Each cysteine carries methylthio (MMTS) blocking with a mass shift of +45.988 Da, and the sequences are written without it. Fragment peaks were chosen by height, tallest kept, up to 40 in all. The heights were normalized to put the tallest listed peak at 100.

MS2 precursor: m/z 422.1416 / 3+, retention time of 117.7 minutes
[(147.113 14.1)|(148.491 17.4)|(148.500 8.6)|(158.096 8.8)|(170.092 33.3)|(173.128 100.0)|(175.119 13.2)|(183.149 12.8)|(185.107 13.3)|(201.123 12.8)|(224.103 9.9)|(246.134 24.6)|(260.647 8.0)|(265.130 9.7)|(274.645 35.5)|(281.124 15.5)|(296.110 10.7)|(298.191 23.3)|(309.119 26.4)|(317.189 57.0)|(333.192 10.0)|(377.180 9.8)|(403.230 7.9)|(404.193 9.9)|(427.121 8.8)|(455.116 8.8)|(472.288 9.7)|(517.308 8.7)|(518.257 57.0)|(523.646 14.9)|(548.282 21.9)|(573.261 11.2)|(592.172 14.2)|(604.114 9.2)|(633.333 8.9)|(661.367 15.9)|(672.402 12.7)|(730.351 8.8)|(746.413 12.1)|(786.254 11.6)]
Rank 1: SIECGHCFCK
Confidence in the match: favoured
Could also be: none in contention
Ions assigned: a2 = 173.13; y8-H2O^2 = 523.65; y4 = 592.17; y1 = 147.11; b2 = 201.12; y6 = 786.25; y2 = 296.11

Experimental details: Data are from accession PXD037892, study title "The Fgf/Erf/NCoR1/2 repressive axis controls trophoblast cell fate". The material is from Mus musculus. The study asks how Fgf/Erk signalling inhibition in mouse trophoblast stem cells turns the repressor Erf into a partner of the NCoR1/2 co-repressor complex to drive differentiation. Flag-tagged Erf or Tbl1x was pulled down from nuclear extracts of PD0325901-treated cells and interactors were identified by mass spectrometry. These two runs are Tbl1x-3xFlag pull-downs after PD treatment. Recorded for this sample: strain: TSGFP trophoblast stem cell line; material: trophoblast stem cells; genotype: Tbl1x-3xFlag overexpression; treatment: PD0325901; dose: 3 µM; extract: anti-FLAG co-immunoprecipitation of nuclear extract, on-bead digest; method: Orbitrap Fusion Lumos. Protein digestion was performed with trypsin. Which fragmentation method? HCD.